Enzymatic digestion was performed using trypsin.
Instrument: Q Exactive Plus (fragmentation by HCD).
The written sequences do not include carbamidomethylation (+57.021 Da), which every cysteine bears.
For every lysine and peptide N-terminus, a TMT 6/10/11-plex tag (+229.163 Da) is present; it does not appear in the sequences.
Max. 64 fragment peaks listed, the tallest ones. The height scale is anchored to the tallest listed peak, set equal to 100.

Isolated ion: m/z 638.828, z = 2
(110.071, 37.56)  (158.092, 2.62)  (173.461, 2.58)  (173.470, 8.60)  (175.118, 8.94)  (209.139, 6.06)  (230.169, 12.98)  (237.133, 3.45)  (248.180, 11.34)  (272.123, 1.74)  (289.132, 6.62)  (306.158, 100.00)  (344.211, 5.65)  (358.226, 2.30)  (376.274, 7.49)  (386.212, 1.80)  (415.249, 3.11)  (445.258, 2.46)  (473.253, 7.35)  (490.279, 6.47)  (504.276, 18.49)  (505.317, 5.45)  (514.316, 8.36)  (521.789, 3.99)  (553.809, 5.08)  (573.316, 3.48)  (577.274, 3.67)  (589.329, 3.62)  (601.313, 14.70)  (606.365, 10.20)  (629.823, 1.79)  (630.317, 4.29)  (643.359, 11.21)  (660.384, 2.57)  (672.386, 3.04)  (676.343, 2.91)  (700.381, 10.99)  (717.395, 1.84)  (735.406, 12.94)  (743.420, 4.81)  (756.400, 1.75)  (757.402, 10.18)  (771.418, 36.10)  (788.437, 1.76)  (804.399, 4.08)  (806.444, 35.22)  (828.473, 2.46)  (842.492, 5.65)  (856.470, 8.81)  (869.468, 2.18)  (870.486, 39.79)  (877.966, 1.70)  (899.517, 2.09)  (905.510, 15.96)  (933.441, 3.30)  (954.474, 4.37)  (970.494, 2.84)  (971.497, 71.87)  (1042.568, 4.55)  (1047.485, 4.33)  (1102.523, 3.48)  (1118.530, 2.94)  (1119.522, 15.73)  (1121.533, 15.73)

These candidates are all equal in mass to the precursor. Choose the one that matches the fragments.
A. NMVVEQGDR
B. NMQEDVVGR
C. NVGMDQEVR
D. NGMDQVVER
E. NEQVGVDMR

Chosen: E (NEQVGVDMR). Ion types: b and y; matched: 4 for A, 4 for B, 4 for C, 4 for D and 13 for E.

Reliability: secure, 99%
Annotated peaks: {"175.118": "y(1) +R", "306.158": "y(2) +M", "577.274": "y(5) +GVD", "676.343": "y(6) +V", "804.399": "y(7) +Q", "933.441": "y(8) +E", "344.211": "b(1) +N", "473.253": "b(2) +E", "601.313": "b(3) +Q", "700.381": "b(4) +V", "757.402": "b(5) +G", "856.470": "b(6) +V", "971.497": "b(7) +D", "158.092": "y(1)-NH3", "289.132": "y(2)-NH3", "954.474": "b(7)-NH3", "445.258": "a(2)", "573.316": "a(3)", "672.386": "a(4)", "828.473": "a(6)", "629.823": "precursor-H2O^2+", "630.317": "precursor-NH3^2+", "272.123": "int(GVD)", "230.169": "intact tag"}
Further peaks fit a co-eluting peptide: QGVEQVHVAETEK, 3+, precursor 638.02. Ions: y(1) 376.274, b(2) 415.249, y(2) 505.317, b(3) 514.316, y(3) 606.365, b(4) 643.359, y(4) 735.406, b(5) 771.418, y(5) 806.444, b(6) 870.486, y(6) 905.510, y(7) 1042.568